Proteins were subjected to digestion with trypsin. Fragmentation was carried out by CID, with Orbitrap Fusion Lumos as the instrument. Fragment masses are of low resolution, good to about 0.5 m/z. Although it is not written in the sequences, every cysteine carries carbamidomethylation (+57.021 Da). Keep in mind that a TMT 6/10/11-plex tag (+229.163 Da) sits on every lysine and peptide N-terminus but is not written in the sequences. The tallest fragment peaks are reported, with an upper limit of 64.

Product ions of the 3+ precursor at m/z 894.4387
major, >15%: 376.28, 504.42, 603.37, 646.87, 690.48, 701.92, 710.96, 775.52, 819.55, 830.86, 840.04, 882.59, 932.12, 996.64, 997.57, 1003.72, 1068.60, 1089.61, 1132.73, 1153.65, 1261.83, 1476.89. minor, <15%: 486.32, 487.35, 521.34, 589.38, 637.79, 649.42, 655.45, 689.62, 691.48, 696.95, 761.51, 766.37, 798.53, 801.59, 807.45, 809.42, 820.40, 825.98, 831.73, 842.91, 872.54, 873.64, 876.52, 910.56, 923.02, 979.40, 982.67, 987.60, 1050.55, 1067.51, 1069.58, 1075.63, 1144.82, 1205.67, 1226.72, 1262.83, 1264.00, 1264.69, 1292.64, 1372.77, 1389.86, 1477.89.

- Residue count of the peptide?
  19 residues.

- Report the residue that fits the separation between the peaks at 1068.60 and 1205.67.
  For a gap of 137.07, the match is histidine (H), with residue mass 137.06.

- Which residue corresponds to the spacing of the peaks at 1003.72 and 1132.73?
  For a gap of 129.01, the match is glutamate (E), with residue mass 129.04.

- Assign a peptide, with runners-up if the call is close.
  YGAQCTSAHSQEELAEWQK
Certainty: 99%
Could also be: none

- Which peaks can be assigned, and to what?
  y1 = 376.28, y2-NH3 = 487.35, y2 = 504.42, b3 = 521.34, b9++ = 603.37, b10++ = 646.87, b4 = 649.42, y3 = 690.48, y3 isotope = 691.48, b11-H2O++ = 701.92, b11++ = 710.96, b12++ = 775.52, y11-H2O++ = 798.53, y4-H2O = 801.59, y11++ = 807.45, b5 = 809.42, y4 = 819.55, y4 isotope = 820.40, b13++ = 840.04, y5-H2O = 872.54, y5-NH3 = 873.64, a6 = 882.59, b6 = 910.56, b15-H2O++ = 923.02, b15++ = 932.12, b16-H2O++ = 987.60, b16++ = 996.64, y6 = 1003.72, b8-H2O = 1050.55, b8 = 1068.60, b8 isotope = 1069.58, b17++ = 1089.61, y7 = 1132.73, b18++ = 1153.65, b9 = 1205.67, y8 = 1261.83, y8 isotope = 1262.83, b10 = 1292.64, y9-NH3 = 1372.77, y9 = 1389.86, y10 = 1476.89, y10 isotope = 1477.89

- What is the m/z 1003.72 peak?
  mz=1003.72; ion=y6; description=the last 6 residues (LAEWQK), charge 1+